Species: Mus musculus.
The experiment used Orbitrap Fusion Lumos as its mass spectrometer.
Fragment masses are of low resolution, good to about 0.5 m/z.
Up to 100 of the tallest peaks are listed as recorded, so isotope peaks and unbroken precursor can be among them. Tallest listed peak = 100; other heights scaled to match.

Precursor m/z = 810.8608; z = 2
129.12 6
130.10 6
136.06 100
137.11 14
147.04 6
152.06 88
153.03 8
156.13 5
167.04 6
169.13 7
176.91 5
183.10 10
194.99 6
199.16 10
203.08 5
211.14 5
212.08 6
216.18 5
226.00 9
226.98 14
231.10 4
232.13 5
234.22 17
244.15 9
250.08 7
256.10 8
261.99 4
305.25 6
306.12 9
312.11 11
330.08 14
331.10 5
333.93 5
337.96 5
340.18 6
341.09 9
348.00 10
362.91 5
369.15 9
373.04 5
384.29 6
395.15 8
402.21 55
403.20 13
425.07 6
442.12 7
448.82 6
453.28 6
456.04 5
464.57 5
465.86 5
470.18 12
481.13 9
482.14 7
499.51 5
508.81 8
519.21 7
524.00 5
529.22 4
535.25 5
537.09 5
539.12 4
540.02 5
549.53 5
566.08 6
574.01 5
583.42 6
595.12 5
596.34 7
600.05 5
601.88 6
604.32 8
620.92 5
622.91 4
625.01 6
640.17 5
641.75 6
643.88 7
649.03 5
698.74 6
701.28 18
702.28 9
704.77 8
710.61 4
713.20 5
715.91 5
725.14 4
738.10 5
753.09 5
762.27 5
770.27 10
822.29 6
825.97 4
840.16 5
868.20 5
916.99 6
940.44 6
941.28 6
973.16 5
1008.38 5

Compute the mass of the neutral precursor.
It is 1619.707 Da, since (m/z − 1.00728) × 2 gives that value.

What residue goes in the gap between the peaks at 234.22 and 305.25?
The two peaks differ by 71.03; this matches alanine (A), residue mass 71.04.

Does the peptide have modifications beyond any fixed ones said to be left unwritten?
Yes. What should be reported: phosphorylation on S8.

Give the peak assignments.
y1 (147.04), y2 (234.22), y3 (305.25), y4 (402.21), y6 (604.32), y7 (701.28), b2 (211.14), b3 (340.18), b5 (583.42), b6 (640.17), y1-H2O (129.12), y1-NH3 (130.10), y2-H2O (216.18), y8-H3PO4 (770.27), y10-H3PO4 (940.44), b8-H3PO4 (822.29), a2 (183.10), a3 (312.11), y4+i (403.20), y7+i (702.28)

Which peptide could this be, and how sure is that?
LPENEGIS(ph)PSDPASK (prob. 99%)

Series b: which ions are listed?
b2, b3, b5 and b6.

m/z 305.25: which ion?
m/z 305.25 is assigned as y3, that is, the last 3 residues (ASK), charge 1+.